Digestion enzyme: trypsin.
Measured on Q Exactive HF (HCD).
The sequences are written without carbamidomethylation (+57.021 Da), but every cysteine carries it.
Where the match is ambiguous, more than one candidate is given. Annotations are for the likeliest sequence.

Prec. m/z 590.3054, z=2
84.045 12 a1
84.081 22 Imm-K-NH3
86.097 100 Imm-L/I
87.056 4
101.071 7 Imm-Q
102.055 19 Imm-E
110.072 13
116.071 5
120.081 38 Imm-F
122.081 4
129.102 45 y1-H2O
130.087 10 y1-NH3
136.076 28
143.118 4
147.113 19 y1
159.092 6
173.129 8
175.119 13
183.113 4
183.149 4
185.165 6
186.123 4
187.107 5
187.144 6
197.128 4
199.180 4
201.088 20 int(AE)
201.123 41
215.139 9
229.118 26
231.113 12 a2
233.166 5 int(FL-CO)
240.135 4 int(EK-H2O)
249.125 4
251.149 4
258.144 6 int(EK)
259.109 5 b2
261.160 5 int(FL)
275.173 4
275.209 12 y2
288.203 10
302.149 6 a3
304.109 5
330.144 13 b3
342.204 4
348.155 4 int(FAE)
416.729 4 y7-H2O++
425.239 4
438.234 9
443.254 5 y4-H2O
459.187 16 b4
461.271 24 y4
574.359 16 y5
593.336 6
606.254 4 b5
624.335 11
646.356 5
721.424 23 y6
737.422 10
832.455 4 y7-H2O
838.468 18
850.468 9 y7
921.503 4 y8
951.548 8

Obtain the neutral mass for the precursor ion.
The value is 1178.596 Da, the product of (m/z − 1.00728) and 2.

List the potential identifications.
[Gln->pyro-Glu]-QFAEFLGEKK
Confidence: 99%
Further peaks fit a co-eluting peptide: DLLTLSVYQK [z=2] - b2 at 229.118, y2 at 275.173, b3 at 342.204, y3 at 438.234, y5 at 624.335, y6 at 737.422, y7 at 838.468, y8 at 951.548